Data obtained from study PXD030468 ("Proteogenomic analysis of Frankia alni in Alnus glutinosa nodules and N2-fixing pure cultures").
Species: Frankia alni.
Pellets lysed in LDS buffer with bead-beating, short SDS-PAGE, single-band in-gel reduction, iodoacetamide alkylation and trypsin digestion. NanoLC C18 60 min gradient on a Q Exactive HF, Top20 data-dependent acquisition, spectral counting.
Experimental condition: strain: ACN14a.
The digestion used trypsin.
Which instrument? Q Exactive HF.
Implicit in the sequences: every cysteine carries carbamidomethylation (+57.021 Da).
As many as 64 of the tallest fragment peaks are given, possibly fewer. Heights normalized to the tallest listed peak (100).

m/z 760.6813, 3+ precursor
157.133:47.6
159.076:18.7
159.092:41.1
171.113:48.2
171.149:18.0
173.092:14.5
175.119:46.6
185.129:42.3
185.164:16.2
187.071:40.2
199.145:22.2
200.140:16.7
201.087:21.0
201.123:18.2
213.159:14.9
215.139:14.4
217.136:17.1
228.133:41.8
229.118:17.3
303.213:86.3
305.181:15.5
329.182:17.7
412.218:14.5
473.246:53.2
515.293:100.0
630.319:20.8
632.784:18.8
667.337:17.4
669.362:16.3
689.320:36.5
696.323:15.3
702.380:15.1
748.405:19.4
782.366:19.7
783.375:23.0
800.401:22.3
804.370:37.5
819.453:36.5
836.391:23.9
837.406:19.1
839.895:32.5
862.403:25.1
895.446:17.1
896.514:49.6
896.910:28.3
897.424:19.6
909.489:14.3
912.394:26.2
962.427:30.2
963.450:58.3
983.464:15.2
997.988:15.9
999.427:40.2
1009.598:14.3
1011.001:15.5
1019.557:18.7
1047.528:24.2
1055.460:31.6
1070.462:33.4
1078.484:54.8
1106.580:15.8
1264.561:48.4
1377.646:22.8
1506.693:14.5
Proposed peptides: {"GLGEMNATELWDTTMDPDKR": 0.99}
Formula: C95H150N26O35S2 | Monoisotopic mass: 2279.0198 Da | Backbone bonds with an ion: 16 of 19 | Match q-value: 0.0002 | From protein: DNA gyrase subunit B (gyrB, Q0RUP2) | Species: Frankia alni | Precursor neutral mass: 2279.022 Da | Residues whose order the peaks leave open: G1-L2, T14-M15, P17-D18
Assigned peaks: 515.293 -> y(4)+, 303.213 -> y(2)+, 963.450 -> y(8)+, 1078.484 -> y(9)+, 1264.561 -> y(10)+, 171.113 -> b(2)+, 175.119 -> y(1)+, 228.133 -> b(3)+, 159.092 -> imm(W), 187.071 -> int(GE), 804.370 -> y(13)++, 689.320 -> y(11)++, 839.895 -> y(14)++, 1055.460 -> y(18)++, 962.427 -> y(16)++, 896.910 -> y(15)++, 862.403 -> y(7)+, 1377.646 -> y(11)+, 630.319 -> y(5)+, 632.784 -> y(10)++, 159.076 -> int(GE-CO), 200.140 -> a(3)+, 173.092 -> int(AT), 1506.693 -> y(12)+